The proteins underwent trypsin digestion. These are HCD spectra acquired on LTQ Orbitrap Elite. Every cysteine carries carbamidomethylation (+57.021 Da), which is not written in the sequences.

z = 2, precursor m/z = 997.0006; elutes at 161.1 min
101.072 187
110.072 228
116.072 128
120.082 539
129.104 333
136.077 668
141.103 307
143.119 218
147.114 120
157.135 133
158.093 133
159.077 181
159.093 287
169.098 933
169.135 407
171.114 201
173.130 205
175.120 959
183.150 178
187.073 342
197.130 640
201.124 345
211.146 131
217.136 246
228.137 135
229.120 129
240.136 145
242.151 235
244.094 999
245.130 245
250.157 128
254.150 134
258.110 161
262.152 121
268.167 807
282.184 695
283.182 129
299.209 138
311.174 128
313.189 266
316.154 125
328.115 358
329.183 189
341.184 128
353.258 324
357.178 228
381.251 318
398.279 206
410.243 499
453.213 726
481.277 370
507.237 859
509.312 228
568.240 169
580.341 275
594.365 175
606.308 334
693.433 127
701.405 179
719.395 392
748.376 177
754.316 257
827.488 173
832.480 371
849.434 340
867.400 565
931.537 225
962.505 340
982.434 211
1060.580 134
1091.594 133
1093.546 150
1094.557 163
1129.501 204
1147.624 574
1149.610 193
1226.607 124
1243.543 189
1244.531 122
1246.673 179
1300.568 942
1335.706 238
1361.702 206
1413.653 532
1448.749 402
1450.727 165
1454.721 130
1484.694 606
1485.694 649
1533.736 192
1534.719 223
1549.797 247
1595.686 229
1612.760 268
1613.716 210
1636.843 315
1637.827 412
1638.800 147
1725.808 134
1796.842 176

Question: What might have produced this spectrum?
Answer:
* VPALQALGNFDIWDYDR (99%)

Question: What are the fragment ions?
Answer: 101.07 = imm. Q | 120.08 = imm. F | 136.08 = imm. Y | 158.09 = y1-NH3 | 159.09 = imm. W | 169.14 = a2 | 175.12 = y1 | 197.13 = b2 | 242.15 = int ALG | 250.16 = b3-H2O | 268.17 = b3 | 282.18 = int PAL | 313.19 = int ALQ | 353.26 = a4 | 381.25 = b4 | 410.24 = int PALQ | 453.21 = y3 | 481.28 = int PALQA | 509.31 = b5 | 568.24 = y4 | 594.37 = int PALQAL | 693.43 = b7 | 754.32 = y5 | 867.40 = y6 | 982.43 = y7 | 1129.50 = y8 | 1243.54 = y9 | 1300.57 = y10 | 1413.65 = y11 | 1484.69 = y12 | 1485.69 = y12 iso1 | 1612.76 = y13

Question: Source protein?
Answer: Sng3p (SNG3, A0A1D8PRD3), residues 239 to 255.

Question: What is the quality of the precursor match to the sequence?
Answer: From the calculated m/z, 996.9943, an error of +6.3 ppm follows.